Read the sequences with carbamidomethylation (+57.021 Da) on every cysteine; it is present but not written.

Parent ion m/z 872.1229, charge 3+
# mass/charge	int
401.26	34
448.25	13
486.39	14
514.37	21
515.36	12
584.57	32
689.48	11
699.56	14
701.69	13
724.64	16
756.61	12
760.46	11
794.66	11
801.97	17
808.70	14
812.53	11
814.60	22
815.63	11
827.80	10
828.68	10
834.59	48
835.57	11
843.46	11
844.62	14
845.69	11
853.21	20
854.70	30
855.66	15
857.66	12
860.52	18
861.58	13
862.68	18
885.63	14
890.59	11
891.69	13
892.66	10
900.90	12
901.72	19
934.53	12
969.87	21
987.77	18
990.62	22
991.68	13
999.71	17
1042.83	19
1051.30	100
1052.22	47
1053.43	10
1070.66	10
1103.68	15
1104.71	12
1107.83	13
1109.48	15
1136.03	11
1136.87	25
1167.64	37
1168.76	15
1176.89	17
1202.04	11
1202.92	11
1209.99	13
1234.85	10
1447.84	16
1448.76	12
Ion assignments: y7+ 699.56; y8+ +D 814.60; y9+ +A 885.63; y10+ +N 999.71; y11+ +A 1070.66; y12++ +P 584.57; y16++ 794.66; y19++ +NVH 969.87; y20++ +Y 1051.30; y21++ +I 1107.83; y22++ +G 1136.03; y23++ +F 1209.99; b4+ 401.26; b5+ +I 514.37; b8+ +YNV 890.59; b13+ 1447.84; b13++ 724.64; b15++ +PA 808.70; b24++ 1234.85; a5+ 486.39; y12+ or b11-H2O+ 1167.64; y8+ isotope 815.63; b13+ isotope 1448.76
Sequence: [+26.0157]-LGFGIYNVHTGFDPANADALAALLK
Estimated confidence: 85%
Lower-ranked matches: none close
Monoisotopic mass: 2613.3591 Da | Precursor mass error: -4.7 ppm | Share of listed intensity explained: 42% | Backbone bonds with an ion: 14 of 24 | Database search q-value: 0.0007 | Order not fixed by the main ion series: L1-G2, N7-V8, T10-D13, A19-L24

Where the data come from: The digest was prepared with trypsin. Which instrument? LTQ Orbitrap Velos. Fragment m/z values are accurate only to about 0.5.